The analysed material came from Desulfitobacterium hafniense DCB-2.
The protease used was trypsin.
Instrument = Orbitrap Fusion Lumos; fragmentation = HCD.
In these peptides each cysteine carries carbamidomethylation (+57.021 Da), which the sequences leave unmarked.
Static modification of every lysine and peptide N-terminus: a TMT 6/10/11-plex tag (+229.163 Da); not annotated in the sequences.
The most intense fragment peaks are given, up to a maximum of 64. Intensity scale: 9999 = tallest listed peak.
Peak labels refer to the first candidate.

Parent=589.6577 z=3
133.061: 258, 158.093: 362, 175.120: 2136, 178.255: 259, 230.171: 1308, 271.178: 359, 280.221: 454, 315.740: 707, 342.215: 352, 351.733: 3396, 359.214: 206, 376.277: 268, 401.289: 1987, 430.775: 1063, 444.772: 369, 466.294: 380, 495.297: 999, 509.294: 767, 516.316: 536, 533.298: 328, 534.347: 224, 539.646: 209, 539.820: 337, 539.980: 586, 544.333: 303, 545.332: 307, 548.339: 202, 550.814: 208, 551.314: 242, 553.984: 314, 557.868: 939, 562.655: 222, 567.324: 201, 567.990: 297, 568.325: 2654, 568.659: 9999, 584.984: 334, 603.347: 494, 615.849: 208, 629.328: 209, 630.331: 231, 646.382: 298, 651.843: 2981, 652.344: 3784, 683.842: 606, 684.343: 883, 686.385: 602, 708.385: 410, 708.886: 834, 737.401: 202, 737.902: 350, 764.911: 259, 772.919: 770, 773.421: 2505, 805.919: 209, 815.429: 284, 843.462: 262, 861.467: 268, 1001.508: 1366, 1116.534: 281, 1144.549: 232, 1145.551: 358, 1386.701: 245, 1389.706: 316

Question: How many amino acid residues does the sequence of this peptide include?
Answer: Its length is 10 residues.

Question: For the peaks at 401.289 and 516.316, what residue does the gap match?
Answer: Peak-to-peak difference 115.027; matches aspartate (D), residue mass 115.027.

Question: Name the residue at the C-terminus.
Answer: The residue is arginine (R).

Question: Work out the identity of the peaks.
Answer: y1 175.120, y3 401.289, y4 516.316, y5 603.347, b2²⁺ 351.733, b3²⁺ 444.772, b4²⁺ 509.294, b7²⁺ 683.842, y1-NH3 158.093, y2-NH3 271.178, y6-CH4SO 686.385, y7-CH4SO 815.429, y8-CH4SO 1001.508, y9-CH4SO 1116.534, precursor-CH4SO³⁺ 568.325, intact tag 230.171, b7²⁺ isotope 684.343

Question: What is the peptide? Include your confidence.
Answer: KDWEM[Oxidation]SDLIR
ID confidence: confident, 99%

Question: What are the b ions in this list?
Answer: b2, b3, b4 and b7.

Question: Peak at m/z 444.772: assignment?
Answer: For m/z 444.772, the assignment is b3²⁺: the first 3 residues (KDW), charge 2+.